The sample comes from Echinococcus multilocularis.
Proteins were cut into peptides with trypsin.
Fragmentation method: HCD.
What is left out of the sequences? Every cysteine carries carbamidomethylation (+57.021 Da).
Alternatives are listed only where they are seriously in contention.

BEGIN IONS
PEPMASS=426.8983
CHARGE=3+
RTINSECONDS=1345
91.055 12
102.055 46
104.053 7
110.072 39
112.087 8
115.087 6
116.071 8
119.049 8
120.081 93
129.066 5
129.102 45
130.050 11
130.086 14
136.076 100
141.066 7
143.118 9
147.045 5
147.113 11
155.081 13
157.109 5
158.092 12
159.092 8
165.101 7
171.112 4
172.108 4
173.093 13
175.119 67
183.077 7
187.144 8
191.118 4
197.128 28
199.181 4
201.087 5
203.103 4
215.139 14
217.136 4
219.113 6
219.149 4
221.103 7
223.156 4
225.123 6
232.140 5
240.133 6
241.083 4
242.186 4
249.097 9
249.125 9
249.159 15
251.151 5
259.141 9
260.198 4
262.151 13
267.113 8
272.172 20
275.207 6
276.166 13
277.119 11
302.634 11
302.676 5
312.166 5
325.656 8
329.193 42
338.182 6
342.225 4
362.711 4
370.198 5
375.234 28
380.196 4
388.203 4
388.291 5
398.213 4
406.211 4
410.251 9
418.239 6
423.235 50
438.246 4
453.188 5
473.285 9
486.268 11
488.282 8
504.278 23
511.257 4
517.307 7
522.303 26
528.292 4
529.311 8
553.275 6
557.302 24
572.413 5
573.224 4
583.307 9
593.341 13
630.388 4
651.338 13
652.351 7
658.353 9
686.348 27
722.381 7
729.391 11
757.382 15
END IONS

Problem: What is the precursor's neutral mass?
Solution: That works out to 1277.673 Da: (m/z − 1.00728) × 3.

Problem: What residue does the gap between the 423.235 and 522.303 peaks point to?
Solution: Subtraction gives 99.068, which matches the residue mass of valine (V) (99.068).

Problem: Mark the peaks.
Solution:
F immonium	120.081
y1	175.119
y3	423.235
E immonium	102.055
b6	686.348
y4	522.303
b5	557.302
b7	757.382
y5	593.341
y2	276.166
y1-NH3	158.092
a7	729.391
y2-NH3	259.141
a6	658.353
b4-H2O	410.251
a5	529.311
R-NH3 immonium	112.087
y6	722.381
y10-NH3 2+	553.275
y1-H2O	157.109
y3-NH3	406.211

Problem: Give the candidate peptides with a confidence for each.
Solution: RLGTEEAVFTR (99%)